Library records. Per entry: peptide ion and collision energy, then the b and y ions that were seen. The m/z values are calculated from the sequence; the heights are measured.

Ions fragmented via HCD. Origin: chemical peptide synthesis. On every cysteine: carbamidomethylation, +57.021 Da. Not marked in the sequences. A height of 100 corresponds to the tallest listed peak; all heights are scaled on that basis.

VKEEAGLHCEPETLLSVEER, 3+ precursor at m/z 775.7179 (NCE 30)
175.119	38	y(1)
228.171	29	b(2)
304.162	27	y(2)
357.213	21	b(3)
532.273	24	y(4)
577.269	37	b(10)(2+)
586.812	26	y(10)(2+)
619.305	92	y(5)
690.317	14	b(12)(2+)
727.398	17	b(7)
732.389	98	y(6)
740.840	17	b(13)(2+)
797.383	19	b(14)(2+)
799.878	41	y(13)(2+)
845.473	34	y(7)
884.930	17	y(15)(2+)
920.449	27	y(16)(2+)
946.520	33	y(8)
984.970	28	y(17)(2+)
1049.491	100	y(18)(2+)
1075.563	17	y(9)
1153.531	43	b(10)
1172.616	83	y(10)
1301.658	16	y(11)

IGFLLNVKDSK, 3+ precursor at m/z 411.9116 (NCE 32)
147.113	19	y(1)
171.113	26	b(2)
234.145	100	y(2)
318.181	64	b(3)
345.693	6	y(6)(2+)
349.172	28	y(3)
402.235	18	y(7)(2+)
431.265	4	b(4)
458.777	19	y(8)(2+)
477.267	45	y(4)
532.311	4	y(9)(2+)
560.822	12	y(10)(2+)
576.335	34	y(5)
690.378	87	y(6)
803.462	92	y(7)
916.546	30	y(8)

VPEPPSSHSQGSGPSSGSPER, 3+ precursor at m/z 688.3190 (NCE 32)
175.119	2	y(1)
197.128	9	b(2)
326.171	8	b(3)
401.214	3	y(3)
408.696	7	y(8)(2+)
437.207	1	y(9)(2+)
488.246	1	y(4)
509.233	1	y(11)(2+)
545.268	6	y(5)
552.259	1	b(11)(2+)
595.775	1	b(12)(2+)
632.300	5	y(6)
685.308	2	y(14)(2+)
719.332	5	y(7)
728.824	1	y(15)(2+)
772.340	2	y(16)(2+)
816.385	7	y(8)
820.867	17	y(17)(2+)
869.393	100	y(18)(2+)
873.406	7	y(9)
933.914	4	y(19)(2+)
960.438	4	y(10)
982.441	4	y(20)(2+)
1017.460	9	y(11)
1145.518	3	y(12)
1232.550	4	y(13)
1640.726	1	y(17)

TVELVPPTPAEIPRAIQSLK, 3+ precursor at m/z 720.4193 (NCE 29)
147.113	2	y(1)
201.123	9	b(2)
260.197	1	y(2)
330.166	12	b(3)
347.229	1	y(3)
443.250	15	b(4)
542.318	5	b(5)
661.893	2	y(12)(2+)
736.424	1	b(7)
760.943	4	y(14)(2+)
786.443	1	b(15)(2+)
809.470	100	y(15)(2+)
859.004	6	y(16)(2+)
980.067	2	y(18)(2+)
1322.779	1	y(12)

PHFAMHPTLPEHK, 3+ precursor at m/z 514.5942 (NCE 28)
147.113	41	y(1)
235.119	76	b(2)
284.172	33	y(2)
361.166	40	b(6)(2+)
411.229	95	y(7)(2+)
453.224	8	b(4)
460.216	10	b(8)(2+)
479.759	8	y(8)(2+)
510.267	56	y(4)
545.279	8	y(9)(2+)
565.284	7	b(10)(2+)
580.798	16	y(10)(2+)
584.265	23	b(5)
623.351	18	y(5)
629.805	24	b(11)(2+)
654.332	100	y(11)(2+)
698.335	21	b(12)(2+)
721.324	38	b(6)
722.861	30	y(12)(2+)
821.452	31	y(7)

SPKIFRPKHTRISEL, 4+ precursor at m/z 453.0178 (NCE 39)
132.102	98	y(1)
157.097	100	b(3)(2+)
185.092	45	b(2)
313.187	19	b(3)
365.224	9	b(6)(2+)
413.750	3	b(7)(2+)
426.271	16	b(4)
428.238	4	y(7)(2+)
450.270	16	b(11)(3+)
461.261	5	y(4)
487.965	15	b(12)(3+)
516.976	7	b(13)(3+)
559.990	5	b(14)(3+)
617.362	9	y(5)
618.862	23	y(10)(2+)
674.902	34	b(11)(2+)
692.396	27	y(11)(2+)
718.409	28	y(6)
748.938	27	y(12)(2+)
812.986	11	y(13)(2+)
855.468	4	y(7)
1080.616	8	y(9)

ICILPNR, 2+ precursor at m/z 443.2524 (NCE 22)
175.119	1	y(1)
274.122	60	b(2)
289.162	1	y(2)
306.695	1	y(5)(2+)
386.215	35	y(3)
386.710	34	y(6)(2+)
387.206	32	b(3)
499.299	37	y(4)
500.290	9	b(4)
612.383	100	y(5)
711.386	1	b(6)
772.413	23	y(6)

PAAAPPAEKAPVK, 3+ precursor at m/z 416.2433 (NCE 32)
147.113	25	y(1)
169.097	38	b(2)
240.134	34	b(3)
246.181	3	y(2)
311.171	54	b(4)
343.234	27	y(3)
408.224	40	b(5)
414.271	17	y(4)
417.229	2	b(9)(2+)
420.253	22	y(8)(2+)
452.748	7	b(10)(2+)
468.779	100	y(9)(2+)
504.298	6	y(10)(2+)
505.277	2	b(6)
539.816	2	y(11)(2+)
542.366	10	y(5)
575.335	3	y(12)(2+)
576.314	13	b(7)
671.409	14	y(6)
705.357	3	b(8)
742.446	15	y(7)
839.499	37	y(8)
904.489	2	b(10)
936.551	15	y(9)